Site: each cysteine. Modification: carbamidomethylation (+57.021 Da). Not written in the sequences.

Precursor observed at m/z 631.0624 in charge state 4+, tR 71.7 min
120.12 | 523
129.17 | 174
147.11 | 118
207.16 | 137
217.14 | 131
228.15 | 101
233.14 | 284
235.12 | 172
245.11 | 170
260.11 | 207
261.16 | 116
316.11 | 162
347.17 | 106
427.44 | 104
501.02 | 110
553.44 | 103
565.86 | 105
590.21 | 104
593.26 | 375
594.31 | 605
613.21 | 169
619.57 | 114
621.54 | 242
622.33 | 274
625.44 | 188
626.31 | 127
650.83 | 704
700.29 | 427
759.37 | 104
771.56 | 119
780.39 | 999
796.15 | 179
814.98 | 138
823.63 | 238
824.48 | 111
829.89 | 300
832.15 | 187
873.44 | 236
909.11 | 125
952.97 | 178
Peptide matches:
1. FLDEISSTETKESSGTSEPVHLK - 0.90
Calculated mass: 2520.2231 Da
Precursor error: -1.0 ppm
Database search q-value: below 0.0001
Organism: Mus musculus
Order not shown by the fragments: F1-S6, S7-T8, E9-T10, K11-E18, P19-H21
Ion assignments:
* 120.12 = imm. F
* 129.17 = y1-18
* 147.11 = y1
* 233.14 = a2
* 260.11 = y2
* 593.26 = y5
* 700.29 = y13^2+
* 814.98 = y15^2+
* 909.11 = y17^2+

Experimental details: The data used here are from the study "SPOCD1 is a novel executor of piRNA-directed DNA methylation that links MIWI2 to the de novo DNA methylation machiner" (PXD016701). Sampled organism(s): Mus musculus. Sample details: material: foetal testis; time: embryonic day 16.5; genotype: wild type; treatment: benzonase; extract: anti-HA immunoprecipitation. The proteins underwent trypsin digestion. Acquisition details: instrument Orbitrap Fusion Lumos, fragmentation HCD. Fragment masses are of low resolution, good to about 0.5 m/z.